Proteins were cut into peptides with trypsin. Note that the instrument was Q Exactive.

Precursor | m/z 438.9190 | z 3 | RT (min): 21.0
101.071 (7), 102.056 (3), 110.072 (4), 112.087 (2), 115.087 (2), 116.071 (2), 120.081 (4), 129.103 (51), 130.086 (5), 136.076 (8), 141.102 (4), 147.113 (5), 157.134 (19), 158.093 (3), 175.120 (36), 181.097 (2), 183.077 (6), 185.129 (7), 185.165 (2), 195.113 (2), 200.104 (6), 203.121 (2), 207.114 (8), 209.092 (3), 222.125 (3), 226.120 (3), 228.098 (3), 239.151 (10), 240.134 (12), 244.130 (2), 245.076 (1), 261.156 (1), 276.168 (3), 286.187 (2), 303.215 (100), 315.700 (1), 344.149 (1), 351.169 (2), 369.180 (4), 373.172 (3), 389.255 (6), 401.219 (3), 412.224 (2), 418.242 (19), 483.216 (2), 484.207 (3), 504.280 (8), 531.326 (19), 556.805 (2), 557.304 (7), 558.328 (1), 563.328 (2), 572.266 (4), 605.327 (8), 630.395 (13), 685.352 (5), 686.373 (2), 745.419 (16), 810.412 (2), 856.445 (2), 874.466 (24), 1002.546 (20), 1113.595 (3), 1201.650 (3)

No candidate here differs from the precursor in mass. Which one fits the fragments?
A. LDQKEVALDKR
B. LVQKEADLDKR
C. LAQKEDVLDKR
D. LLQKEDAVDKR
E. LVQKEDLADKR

Candidate C, LAQKEDVLDKR. b and y ions that find a matching peak: 5 for A, 5 for B, 11 for C, 4 for D and 4 for E.

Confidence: very strong
Assigned peaks: 101.071 = Q immonium, 102.056 = E immonium, 112.087 = R-NH3 immonium, 157.134 = a2, 158.093 = y1-NH3, 175.120 = y1, 185.129 = b2, 200.104 = internal AQ, 244.130 = internal DK, 245.076 = internal ED, 286.187 = y2-NH3, 303.215 = y2, 315.700 = y5^2, 373.172 = internal KED, 401.219 = y3-NH3, 418.242 = y3, 531.326 = y4, 556.805 = y9-H2O^2, 557.304 = y9-NH3^2, 630.395 = y5, 685.352 = b6, 745.419 = y6, 856.445 = y7-H2O, 874.466 = y7, 1113.595 = y9-NH3, 1201.650 = y10